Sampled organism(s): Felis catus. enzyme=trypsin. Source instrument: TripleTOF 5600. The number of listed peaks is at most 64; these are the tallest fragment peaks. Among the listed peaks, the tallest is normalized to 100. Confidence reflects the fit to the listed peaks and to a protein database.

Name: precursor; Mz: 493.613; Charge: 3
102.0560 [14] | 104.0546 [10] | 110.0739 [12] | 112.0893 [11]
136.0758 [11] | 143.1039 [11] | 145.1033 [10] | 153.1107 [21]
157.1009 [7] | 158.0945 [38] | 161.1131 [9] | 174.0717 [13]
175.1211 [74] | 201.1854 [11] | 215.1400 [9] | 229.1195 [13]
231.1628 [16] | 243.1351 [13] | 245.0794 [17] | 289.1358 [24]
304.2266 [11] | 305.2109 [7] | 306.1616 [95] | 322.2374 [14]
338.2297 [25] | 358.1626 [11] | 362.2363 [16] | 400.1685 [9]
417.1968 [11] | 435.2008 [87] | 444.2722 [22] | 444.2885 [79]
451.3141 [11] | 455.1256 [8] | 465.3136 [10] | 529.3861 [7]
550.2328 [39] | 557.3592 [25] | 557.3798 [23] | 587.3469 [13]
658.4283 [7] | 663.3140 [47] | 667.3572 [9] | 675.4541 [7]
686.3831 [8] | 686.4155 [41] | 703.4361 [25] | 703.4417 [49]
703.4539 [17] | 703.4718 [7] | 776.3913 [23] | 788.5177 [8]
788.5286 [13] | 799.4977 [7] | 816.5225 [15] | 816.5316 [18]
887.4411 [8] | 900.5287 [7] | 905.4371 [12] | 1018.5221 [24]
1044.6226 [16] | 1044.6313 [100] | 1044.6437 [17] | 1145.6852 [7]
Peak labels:
- y1+ +R, 175.1211
- y2+ +M, 306.1616
- y3+ +E, 435.2008
- y4+ +D, 550.2328
- y5+ +L, 663.3140
- y6+ +I, 776.3913
- y7+ +E, 905.4371
- y8+ +L, 1018.5221
- b1++ +[iTRAQ8plex]-R, 231.1628
- b3+ +LE, 703.4417
- b4+ +I, 816.5225
- b5++ +L, 465.3136
- b6+ +D, 1044.6313
- b7++ +E, 587.3469
- y1-NH3+, 158.0945
- y2-NH3+, 289.1358
- y3-H2O+, 417.1968
- y7-H2O+, 887.4411
- b2-NH3+, 557.3798
- b3-NH3+, 686.4155
- b4-NH3+, 799.4977
- a3+, 675.4541
- a4+, 788.5286
- internal-LE-CO, 215.1400
- internal-LD, 229.1195
- internal-LE, 243.1351
- internal-DE, 245.0794
- internal-LDE, 358.1626
- immonium E, 102.0560
- immonium M, 104.0546
- whole tag, 305.2109
Candidate: [iTRAQ8plex]-RLEILDEMR
Certainty: 0.99
Modifications: an iTRAQ 8-plex tag on the N-terminus | Calculated mass: 1477.8230 Da | Explained intensity: 64% | Bond coverage: 8 of 8 | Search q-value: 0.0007 | From protein: 2'-5' oligoadenylate synthase (OAS3, A0ABI7XW00) | Protein positions: 493-501 | Taxon: Felis catus | Neutral mass: 1477.817 Da | Order not fixed by the main ion series: none